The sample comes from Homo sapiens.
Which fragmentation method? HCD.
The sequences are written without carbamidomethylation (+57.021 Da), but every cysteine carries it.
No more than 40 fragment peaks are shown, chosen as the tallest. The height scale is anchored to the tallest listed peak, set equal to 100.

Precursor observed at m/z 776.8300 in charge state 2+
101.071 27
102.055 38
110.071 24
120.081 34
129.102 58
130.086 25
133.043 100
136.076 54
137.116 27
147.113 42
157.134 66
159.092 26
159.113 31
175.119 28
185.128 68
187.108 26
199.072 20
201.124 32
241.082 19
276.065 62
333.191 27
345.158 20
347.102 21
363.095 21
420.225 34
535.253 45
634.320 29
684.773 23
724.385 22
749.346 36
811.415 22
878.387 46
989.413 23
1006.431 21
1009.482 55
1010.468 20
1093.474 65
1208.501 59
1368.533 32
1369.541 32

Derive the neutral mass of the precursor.
1551.645 Da, calculated as (m/z − 1.00728) × 2.

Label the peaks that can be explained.
147.11 y1 | 333.19 y2 | 420.23 y3 | 535.25 y4 | 634.32 y5 | 749.35 y6 | 878.39 y7 | 1093.47 y9 | 1208.50 y10 | 1368.53 y11 | 684.77 y11(2+) | 185.13 b2 | 345.16 b3 | 129.10 y1-H2O | 130.09 y1-NH3 | 989.41 y8-NH3 | 157.13 a2 | 276.07 int. CD | 347.10 int. ACD | 363.10 int. CDS | 101.07 Q immonium | 102.06 E immonium | 133.04 C(cam) immonium | 159.09 W immonium | 1369.54 y11 isotope

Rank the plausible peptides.
  LACDSQEDVDSWK 99%